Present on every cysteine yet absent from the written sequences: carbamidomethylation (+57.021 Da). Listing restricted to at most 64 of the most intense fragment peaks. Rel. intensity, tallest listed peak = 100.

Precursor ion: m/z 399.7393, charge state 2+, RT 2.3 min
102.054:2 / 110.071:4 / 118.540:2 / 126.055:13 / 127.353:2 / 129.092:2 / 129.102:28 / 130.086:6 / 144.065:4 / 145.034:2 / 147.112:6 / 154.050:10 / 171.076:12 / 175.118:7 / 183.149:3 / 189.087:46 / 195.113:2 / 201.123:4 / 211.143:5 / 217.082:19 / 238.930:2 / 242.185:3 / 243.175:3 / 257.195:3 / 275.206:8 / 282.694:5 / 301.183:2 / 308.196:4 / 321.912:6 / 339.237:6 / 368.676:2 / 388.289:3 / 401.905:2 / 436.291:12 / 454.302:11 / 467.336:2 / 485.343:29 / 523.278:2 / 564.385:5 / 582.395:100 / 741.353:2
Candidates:
* SEPPIKK (0.65)
* SEPPLKK (0.30)
Mass alone cannot separate the I and L versions.
Observed mass: 797.464 Da
Annotation for the first candidate:
582.395: y5
189.087: a2
485.343: y4
129.102: y1-H2O
217.082: b2
436.291: internal PPIK
275.206: y2
339.237: internal PIK
147.112: y1
130.086: y1-NH3
211.143: internal PI
308.196: internal PPI
388.289: y3
183.149: internal PI-CO
243.175: y4^2+
257.195: y2-H2O
242.185: internal IK
102.054: immonium E
467.336: y4-H2O
195.113: internal PP

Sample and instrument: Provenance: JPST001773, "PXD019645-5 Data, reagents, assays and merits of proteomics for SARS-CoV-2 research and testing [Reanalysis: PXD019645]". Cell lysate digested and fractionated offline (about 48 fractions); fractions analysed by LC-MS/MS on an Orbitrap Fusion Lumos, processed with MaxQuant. The proteins were cleaved with trypsin. Spectrometer: Orbitrap Fusion Lumos.